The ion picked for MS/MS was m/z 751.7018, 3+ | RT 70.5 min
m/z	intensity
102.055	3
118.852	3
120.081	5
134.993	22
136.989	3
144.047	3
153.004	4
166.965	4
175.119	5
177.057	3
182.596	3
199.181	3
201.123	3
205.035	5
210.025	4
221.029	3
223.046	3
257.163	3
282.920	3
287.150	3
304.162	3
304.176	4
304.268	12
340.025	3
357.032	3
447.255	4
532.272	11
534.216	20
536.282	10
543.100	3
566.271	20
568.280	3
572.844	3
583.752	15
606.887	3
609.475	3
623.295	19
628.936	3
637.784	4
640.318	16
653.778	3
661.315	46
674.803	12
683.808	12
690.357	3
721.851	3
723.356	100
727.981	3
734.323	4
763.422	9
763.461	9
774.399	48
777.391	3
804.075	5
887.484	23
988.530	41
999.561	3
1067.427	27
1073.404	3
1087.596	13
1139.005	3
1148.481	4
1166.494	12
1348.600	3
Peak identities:
102.055	a1
175.119	y1
201.123	VT internal
304.162	y2
532.272	y4
534.216	b9++
583.752	b10++
661.315	y5
674.803	b12-H2O++
683.808	b12++
774.399	y6
887.484	y7
988.530	y8
1067.427	b9
1087.596	y9
1148.481	b10-H2O
1166.494	b10
1348.600	b12-H2O
Peptide candidates:
1. EHQLEN(+0.98)GEEVVTLLEDLER	fairly high
2. EHQ(+0.98)LENGEEVVTLLEDLER	very low
Modifications: deamidation on N6
Monoisotopic mass: 2252.0808 Da
Precursor mass error: +1.2 ppm
Protein match: Zinc finger protein with KRAB and SCAN domains 8 (ZKSCAN8, Q15776)
Position in protein: 113-131
Species: Homo sapiens
Observed mass: 2252.084 Da

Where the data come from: The sample comes from Homo sapiens. Sample conditions: strain: U2OS; material: cells; extract: SUMO-modified peptides enriched; method: Q Exactive HF, fractionated; fraction: fraction 2. The digest was prepared with trypsin. Fragmentation: HCD.